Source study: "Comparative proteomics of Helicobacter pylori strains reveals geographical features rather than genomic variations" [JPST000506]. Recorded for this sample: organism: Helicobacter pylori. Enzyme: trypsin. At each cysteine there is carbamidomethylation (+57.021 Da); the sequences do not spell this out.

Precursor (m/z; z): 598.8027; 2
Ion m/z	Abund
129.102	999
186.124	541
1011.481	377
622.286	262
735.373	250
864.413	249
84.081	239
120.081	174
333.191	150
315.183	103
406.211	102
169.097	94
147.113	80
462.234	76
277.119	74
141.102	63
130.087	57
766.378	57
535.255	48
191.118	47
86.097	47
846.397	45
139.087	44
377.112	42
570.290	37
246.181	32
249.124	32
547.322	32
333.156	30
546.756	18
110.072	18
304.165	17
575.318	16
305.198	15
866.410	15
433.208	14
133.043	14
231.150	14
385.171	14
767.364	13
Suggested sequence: GKFEISECVK
Confidence: 0.99
Other candidates: none close
Modified residues: only the fixed ones
Molecular formula: C52H85N13O17S
Calculated monoisotopic mass: 1195.5907 Da
Mass error: +0.1 ppm
Explained intensity: 92%
Cleavages seen: 9 of 9
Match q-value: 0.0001
Protein: Chaperone protein HtpG (htpG, P56116)
Location: 157-166
Species: Helicobacter pylori
Measured neutral mass: 1195.591 Da
Residues the ladder does not order: none
Assignments: 147.11 (y1) | 246.18 (y2) | 406.21 (y3) | 535.26 (y4) | 622.29 (y5) | 735.37 (y6) | 864.41 (y7) | 1011.48 (y8) | 570.29 (y9^2) | 186.12 (b2) | 333.19 (b3) | 462.23 (b4) | 575.32 (b5) | 129.10 (y1-H2O) | 130.09 (y1-NH3) | 846.40 (y7-H2O) | 169.10 (b2-NH3) | 315.18 (b3-H2O) | 305.20 (a3) | 547.32 (a5) | 249.12 (int(FE-CO)) | 277.12 (int(FE)) | 377.11 (int(SEC)) | 84.08 (immonium K-NH3) | 86.10 (immonium L/I) | 120.08 (immonium F) | 133.04 (immonium C(cam))